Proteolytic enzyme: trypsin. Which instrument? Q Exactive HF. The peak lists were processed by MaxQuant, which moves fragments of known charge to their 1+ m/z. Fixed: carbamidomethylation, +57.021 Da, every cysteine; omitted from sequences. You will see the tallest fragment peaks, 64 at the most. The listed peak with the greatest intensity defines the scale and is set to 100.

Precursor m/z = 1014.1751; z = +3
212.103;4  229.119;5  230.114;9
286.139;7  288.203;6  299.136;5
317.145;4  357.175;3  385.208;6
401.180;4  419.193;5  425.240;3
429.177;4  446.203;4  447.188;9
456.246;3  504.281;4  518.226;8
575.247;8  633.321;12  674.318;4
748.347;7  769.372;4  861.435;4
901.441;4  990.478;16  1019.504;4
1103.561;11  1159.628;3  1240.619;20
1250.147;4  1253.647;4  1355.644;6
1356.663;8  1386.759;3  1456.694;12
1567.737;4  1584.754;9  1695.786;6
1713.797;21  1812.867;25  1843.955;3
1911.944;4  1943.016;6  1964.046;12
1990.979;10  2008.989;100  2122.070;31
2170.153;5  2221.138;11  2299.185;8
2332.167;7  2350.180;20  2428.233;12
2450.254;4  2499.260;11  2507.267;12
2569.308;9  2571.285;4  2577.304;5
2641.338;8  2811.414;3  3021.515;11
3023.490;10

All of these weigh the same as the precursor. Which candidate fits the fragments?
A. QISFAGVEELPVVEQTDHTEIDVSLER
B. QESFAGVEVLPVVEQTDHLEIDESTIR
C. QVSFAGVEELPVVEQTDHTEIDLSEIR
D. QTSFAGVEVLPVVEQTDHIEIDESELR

Choose D, QTSFAGVEVLPVVEQTDHIEIDESELR. Matched b and y ions per candidate: 3 for A, 1 for B, 2 for C and 23 for D.

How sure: 99%
Peaks accounted for: 212.103 is b2-H2O | 229.119 is internal-VE | 230.114 is b2 | 286.139 is internal-GVE | 288.203 is y2 | 299.136 is b3-H2O | 317.145 is b3 | 357.175 is internal-VEQ | 385.208 is internal-GVEV | 425.240 is internal-PVVE | 446.203 is b4-H2O | 447.188 is b4-NH3 | 456.246 is internal-VVEQ | 504.281 is y4 | 518.226 is b5-NH3 | 575.247 is b6-NH3 | 633.321 is y5 | 674.318 is b7-NH3 | 748.347 is y6 | 861.435 is y7 | 901.441 is b9-H2O | 990.478 is y8 | 1103.561 is y9 | 1240.619 is y10 | 1253.647 is y22++ | 1355.644 is y11 | 1456.694 is y12 | 1567.737 is y13-NH3 | 1584.754 is y13 | 1695.786 is y14-H2O | 1713.797 is y14 | 1812.867 is y15 | 1911.944 is y16 | 1990.979 is y17-H2O | 2008.989 is y17 | 2122.070 is y18 | 2221.138 is y19 | 2332.167 is y20-H2O | 2350.180 is y20 | 2577.304 is y23 | 2811.414 is y25